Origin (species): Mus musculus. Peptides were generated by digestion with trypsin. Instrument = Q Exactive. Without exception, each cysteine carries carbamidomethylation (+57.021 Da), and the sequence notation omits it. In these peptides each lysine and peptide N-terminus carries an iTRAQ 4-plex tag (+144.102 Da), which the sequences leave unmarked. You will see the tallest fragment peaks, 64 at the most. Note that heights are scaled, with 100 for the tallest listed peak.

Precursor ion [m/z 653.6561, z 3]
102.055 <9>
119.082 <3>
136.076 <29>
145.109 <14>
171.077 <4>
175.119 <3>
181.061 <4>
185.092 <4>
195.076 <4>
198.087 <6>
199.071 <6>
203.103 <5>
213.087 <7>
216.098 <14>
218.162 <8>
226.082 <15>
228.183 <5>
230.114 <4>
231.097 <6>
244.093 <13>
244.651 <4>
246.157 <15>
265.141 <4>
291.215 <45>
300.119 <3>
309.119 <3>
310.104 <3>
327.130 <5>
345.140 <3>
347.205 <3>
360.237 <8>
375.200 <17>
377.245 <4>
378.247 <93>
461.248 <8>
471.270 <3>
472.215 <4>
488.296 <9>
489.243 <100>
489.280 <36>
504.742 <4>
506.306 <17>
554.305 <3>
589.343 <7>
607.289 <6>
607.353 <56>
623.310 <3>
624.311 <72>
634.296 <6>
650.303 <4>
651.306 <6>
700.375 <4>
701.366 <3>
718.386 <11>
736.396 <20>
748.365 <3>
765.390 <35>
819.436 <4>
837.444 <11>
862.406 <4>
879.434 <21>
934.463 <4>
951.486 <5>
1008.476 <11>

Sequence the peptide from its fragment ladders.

The precursor ion (m/z 653.6561, charge 3+) has a neutral mass of 1957.946 Da.

y-ion ladder, read starting at the C-terminus, from H2O plus a proton (19.018):
y1 291.215: +272.197 = K(+144.10)
y2 378.247: +87.032 = S
y3 506.306: +128.059 = Q
y4 607.353: +101.047 = T
y5 736.396: +129.043 = E
y6 837.444: +101.048 = T
y7 951.486: +114.042 = N
Last y -> MH+ (whole peptide): 1007.47 = an unassigned stretch

Reading the b ions from the N-terminus, with a proton (1.007) as the start:
b1 246.157: +245.150 = T with the terminal +144.10
b2 375.200: +129.043 = E
b3 489.243: +114.043 = N
b5 765.390: +276.147 = possibly L/I + Y
b6 879.434: +114.044 = N
b7 1008.476: +129.042 = E

Putting the steps together: TEN[276.147 Da]NENTETQSK. This is not a full sequence.

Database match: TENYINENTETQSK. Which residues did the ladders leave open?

YI accounts for the 276.147 gap (calc. 276.147).
Calculated mass 1957.947 Da; observed 1957.946 Da.

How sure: high, 99%
Assignments: [(489.243, "b_3"), (378.247, "y_2"), (607.353, "y_4"), (291.215, "y_1"), (489.280, "y_3-NH3"), (765.390, "b_5"), (136.076, "imm. Y"), (879.434, "b_6"), (736.396, "y_5"), (506.306, "y_3"), (375.200, "b_2"), (226.082, "int(EN-H2O)"), (246.157, "b_1"), (216.098, "int(NT)"), (145.109, "intact tag"), (244.093, "int(EN)"), (718.386, "y_5-H2O"), (837.444, "y_6"), (1008.476, "b_7"), (102.055, "imm. E"), (488.296, "y_3-H2O"), (218.162, "a_1"), (461.248, "a_3"), (360.237, "y_2-H2O"), (589.343, "y_4-H2O"), (213.087, "int(TE-H2O)"), (231.097, "int(TE)"), (198.087, "int(NT-H2O)"), (634.296, "b_4-H2O"), (327.130, "int(ENT-H2O)"), (203.103, "int(TE-CO)"), (951.486, "y_7"), (244.651, "y_3-H2O^2+"), (230.114, "int(TQ)"), (862.406, "b_6-NH3"), (472.215, "b_3-NH3"), (934.463, "y_7-NH3"), (819.436, "y_6-H2O"), (748.365, "b_5-NH3"), (347.205, "a_2"), (345.140, "int(ENT)")]